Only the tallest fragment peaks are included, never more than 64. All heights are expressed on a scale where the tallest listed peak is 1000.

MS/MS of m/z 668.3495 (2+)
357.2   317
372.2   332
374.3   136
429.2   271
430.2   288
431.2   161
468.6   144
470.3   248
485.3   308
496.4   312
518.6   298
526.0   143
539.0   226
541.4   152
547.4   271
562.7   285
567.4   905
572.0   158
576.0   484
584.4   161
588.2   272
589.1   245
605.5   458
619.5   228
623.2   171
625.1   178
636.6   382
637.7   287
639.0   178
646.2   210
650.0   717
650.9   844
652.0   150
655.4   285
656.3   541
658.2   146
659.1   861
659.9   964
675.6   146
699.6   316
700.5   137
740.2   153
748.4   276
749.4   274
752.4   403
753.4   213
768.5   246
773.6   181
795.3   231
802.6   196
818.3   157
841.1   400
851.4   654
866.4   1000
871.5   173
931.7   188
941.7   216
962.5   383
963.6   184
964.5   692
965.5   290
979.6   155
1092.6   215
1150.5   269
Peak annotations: 357.2 b3; 470.3 b4; 541.4 b5; 655.4 b6; 659.1 prec-H2O++; 795.3 y6; 818.3 b7; 866.4 y7; 979.6 y8; 1092.6 y9
Call: NELIANYLTER [confident]
Molecular formula: C58H94N16O20
Protein: S1 motif domain-containing protein (KP509_32G048200, A0A8T2QT36)
Position in protein: 370-380
Precursor neutral mass: 1334.684 Da
Order taken from the database: N1-E2, L8-R11

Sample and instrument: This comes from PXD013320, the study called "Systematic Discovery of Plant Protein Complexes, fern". The analysed material came from Ceratopteris richardii. The sample: run type: fraction series; material: frond extract; extract: native extract, size exclusion chromatography. Proteins were digested with trypsin. The instrument in this experiment was Orbitrap Fusion. Low-resolution MS/MS; allow 0.5 m/z on fragment masses.